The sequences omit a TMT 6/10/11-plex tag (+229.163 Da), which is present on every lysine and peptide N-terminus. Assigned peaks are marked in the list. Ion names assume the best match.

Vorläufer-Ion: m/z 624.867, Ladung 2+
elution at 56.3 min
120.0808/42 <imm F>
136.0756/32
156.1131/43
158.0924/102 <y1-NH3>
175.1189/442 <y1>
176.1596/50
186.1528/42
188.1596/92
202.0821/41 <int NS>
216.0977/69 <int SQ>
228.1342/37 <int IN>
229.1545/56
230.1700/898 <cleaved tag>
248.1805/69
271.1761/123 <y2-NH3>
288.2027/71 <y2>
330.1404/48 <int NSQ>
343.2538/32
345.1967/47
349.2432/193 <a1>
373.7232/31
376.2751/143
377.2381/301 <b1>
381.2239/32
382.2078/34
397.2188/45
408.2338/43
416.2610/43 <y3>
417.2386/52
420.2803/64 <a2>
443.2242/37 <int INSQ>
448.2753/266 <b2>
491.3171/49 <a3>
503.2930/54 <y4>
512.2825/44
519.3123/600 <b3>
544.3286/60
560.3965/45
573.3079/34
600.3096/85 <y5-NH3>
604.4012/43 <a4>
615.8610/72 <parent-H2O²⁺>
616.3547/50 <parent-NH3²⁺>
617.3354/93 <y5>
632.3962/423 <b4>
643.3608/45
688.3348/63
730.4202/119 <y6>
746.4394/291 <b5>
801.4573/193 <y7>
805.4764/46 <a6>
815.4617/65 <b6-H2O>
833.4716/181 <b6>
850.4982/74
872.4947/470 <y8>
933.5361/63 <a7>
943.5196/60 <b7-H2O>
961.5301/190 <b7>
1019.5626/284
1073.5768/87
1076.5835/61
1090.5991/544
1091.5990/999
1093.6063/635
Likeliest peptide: FAAINSQIR
Confidence in the match: 0.99
Molecular formula: C53[13C]4H94N15[15N]O15 | Share of listed intensity explained: 61% | Cleavages seen: 8 of 8 | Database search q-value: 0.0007 | Source protein: Mediator of RNA polymerase II transcription subunit 27 (MED27, Q9VNG0) | Location: 49-57 | Taxon: Drosophila melanogaster | Observed mass: 1247.719 Da

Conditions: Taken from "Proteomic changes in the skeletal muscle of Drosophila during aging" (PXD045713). This sample is of Drosophila melanogaster origin. The sample: run type: fraction series; strain: w1118; material: thorax (skeletal muscle), male; mixed conditions: age 1 week and 8 weeks; fraction: 7. Proteolysis: trypsin. Acquisition details: instrument Orbitrap Fusion, fragmentation HCD.